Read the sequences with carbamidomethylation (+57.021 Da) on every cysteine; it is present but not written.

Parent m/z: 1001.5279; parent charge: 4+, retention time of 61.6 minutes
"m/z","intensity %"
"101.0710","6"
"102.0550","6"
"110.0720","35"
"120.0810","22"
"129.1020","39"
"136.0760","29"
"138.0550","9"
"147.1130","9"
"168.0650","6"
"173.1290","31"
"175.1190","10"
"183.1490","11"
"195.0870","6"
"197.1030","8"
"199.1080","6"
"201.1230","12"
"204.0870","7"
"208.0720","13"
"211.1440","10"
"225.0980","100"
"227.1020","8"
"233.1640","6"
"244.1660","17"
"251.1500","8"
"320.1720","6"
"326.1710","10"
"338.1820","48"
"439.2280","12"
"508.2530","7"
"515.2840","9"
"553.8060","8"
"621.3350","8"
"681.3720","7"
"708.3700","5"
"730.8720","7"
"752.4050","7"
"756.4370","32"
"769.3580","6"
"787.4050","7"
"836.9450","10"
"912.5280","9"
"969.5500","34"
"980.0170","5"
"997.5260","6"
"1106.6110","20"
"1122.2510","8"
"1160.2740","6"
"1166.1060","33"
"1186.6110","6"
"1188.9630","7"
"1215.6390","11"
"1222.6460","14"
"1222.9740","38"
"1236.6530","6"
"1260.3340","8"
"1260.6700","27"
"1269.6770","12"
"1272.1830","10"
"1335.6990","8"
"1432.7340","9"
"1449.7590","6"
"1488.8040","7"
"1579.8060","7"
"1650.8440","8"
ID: SHLTSISVFVDHHLVPSFHLVAFYYHGGVPVANSLR 90%
PTMs: none; Theoretical neutral mass: 4002.0693 Da; Precursor mass error: +3.3 ppm; Intensity explained: 74%; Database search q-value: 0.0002; Precursor neutral mass: 4002.082 Da; Stretches of unproven order: S1-H2, S5-I6, S7-D11, P16-V21, G28-V29, P30-L35
Peak annotations:
ion	m/z
imm(H)	110.0720
imm(F)	120.0810
imm(Y)	136.0760
int. SI-CO	173.1290
y_1	175.1190
int. HG	195.0870
a_2	197.1030
int. SI	201.1230
b_2	225.0980
int. HL	251.1500
b_3	338.1820
b_4	439.2280
b_5-H2O	508.2530
y_11++	553.8060
b_6-H2O	621.3350
int. PSFHLV	681.3720
b_7-H2O	708.3700
b_13++	730.8720
y_7	756.4370
b_14++	787.4050
b_15++	836.9450
y_9	912.5280
y_10	969.5500
y_11	1106.6110
y_30+++	1122.2510
y_21++	1166.1060
b_11	1186.6110
y_32+++	1188.9630
y_22++	1215.6390
y_33+++	1222.6460
y_33+++ iso1	1222.9740
y_34+++	1260.3340
y_34+++ iso1	1260.6700
y_12	1269.6770
y_23++	1272.1830
y_13	1432.7340
y_14	1579.8060
y_15	1650.8440

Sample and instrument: Digestion protease: trypsin. Tandem mass spectra were obtained on Q Exactive HF-X.